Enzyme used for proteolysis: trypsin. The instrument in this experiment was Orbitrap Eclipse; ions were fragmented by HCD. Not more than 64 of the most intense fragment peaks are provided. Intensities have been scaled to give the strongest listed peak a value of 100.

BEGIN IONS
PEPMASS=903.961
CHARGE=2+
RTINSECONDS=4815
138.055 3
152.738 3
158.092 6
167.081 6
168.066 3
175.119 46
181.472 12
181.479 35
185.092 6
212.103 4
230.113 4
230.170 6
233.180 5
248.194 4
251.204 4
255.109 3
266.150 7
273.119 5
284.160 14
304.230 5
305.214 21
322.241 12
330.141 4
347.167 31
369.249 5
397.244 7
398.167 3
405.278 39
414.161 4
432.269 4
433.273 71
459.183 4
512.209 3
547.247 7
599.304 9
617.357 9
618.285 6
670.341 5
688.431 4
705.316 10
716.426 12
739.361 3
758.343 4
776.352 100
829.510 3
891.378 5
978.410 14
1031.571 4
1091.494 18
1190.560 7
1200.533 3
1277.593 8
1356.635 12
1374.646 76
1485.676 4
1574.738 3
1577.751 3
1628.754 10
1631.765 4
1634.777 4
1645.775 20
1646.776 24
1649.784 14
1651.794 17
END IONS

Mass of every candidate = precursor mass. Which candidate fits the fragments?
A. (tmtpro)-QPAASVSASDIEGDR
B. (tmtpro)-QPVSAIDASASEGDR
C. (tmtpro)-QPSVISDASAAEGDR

C fits best.

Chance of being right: 99%
Fragment annotation: y8 776.352, y14 1374.646, b1 433.273, y1 175.119, a1 405.278, y3 347.167, tag ion 305.214, y11 1091.494, y10 978.410, internal PSV 284.160, y14-H2O 1356.635, b4 716.426, y7 705.316, b3 617.357, internal PSVISD 599.304, y13 1277.593, y12 1190.560, internal PSV-H2O 266.150, internal PSVI 397.244, y5 547.247, internal PS 185.092, y6 618.285, y1-NH3 158.092, internal PS-H2O 167.081, y2-NH3 273.119, y9 891.378, y3-NH3 330.141, y8-H2O 758.343, a4 688.431, b7 1031.571, y4-NH3 459.183, internal ASA 230.113, internal ASA-H2O 212.103, b5 829.510